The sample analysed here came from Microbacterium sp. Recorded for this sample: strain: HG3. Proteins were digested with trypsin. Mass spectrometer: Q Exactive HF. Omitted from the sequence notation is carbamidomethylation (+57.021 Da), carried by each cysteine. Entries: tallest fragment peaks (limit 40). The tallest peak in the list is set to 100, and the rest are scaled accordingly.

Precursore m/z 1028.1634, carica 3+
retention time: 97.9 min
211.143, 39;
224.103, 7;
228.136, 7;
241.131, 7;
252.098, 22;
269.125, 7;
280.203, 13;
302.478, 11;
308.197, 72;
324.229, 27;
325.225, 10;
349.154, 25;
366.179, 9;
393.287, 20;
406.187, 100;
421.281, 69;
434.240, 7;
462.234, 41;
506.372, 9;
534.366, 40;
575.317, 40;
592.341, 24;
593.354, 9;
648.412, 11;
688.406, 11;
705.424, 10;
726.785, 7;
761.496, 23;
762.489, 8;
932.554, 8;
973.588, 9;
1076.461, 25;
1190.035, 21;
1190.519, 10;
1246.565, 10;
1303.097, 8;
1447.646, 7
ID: GNPPLLINLPDACPFADRCPIVMDACR [toss-up, 60%]
Fragment annotation:
406.187: y3
269.125: b3
366.179: b4
592.341: b6
705.424: b7
932.554: b9
252.098: b3-NH3
349.154: b4-NH3
462.234: b5-NH3
575.317: b6-NH3
688.406: b7-NH3
241.131: a3
308.197: internal PPL
324.229: internal PLL
421.281: internal PPLL
534.366: internal PPLLI
648.412: internal PPLLIN